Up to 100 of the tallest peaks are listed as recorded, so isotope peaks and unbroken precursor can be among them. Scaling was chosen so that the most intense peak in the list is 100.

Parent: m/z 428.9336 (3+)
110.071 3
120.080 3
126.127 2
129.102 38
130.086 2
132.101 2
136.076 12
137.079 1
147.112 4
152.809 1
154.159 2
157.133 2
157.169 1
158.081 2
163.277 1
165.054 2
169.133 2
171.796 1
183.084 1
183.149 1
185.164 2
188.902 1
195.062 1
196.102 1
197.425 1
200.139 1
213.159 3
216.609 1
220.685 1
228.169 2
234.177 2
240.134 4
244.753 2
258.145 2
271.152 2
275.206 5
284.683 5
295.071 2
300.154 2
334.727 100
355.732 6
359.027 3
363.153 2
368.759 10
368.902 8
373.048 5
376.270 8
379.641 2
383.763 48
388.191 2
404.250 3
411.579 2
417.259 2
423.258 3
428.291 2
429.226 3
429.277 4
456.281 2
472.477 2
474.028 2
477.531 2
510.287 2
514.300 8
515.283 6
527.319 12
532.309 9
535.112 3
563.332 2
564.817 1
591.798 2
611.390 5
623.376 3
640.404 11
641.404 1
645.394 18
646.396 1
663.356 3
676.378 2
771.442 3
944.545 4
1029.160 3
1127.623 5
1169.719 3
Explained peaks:
147.112: y1 +K
275.206: y2 +K
404.250: y3 +E
532.309: y4 +Q
645.394: y5 +I
944.545: y8 +DAI
228.169: b2 +KV
456.281: b4 +LD
527.319: b5 +A
640.404: b6 +I
129.102: y1-H2O
130.086: y1-NH3
514.300: y4-H2O
515.283: y4-NH3
258.145: y4-NH3²⁺
510.287: b5-NH3
623.376: b6-NH3
423.258: prec-NH3³⁺
300.154: internal LDA
641.404: b6 13C
646.396: y5 13C
Proposed peptides: {"KVLDAIIQEKK": 0.99}
Precursor error: -1.8 ppm
Explained intensity: 30%
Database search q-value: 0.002
Source protein: Structural maintenance of chromosomes protein 4 (SMC4, Q9NTJ3)
Location: 598-608

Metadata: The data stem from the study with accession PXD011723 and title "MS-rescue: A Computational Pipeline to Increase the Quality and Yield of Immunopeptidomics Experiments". Derived from Homo sapiens. These peptides were analyzed without prior protease digestion. Recorded on Orbitrap Fusion Lumos.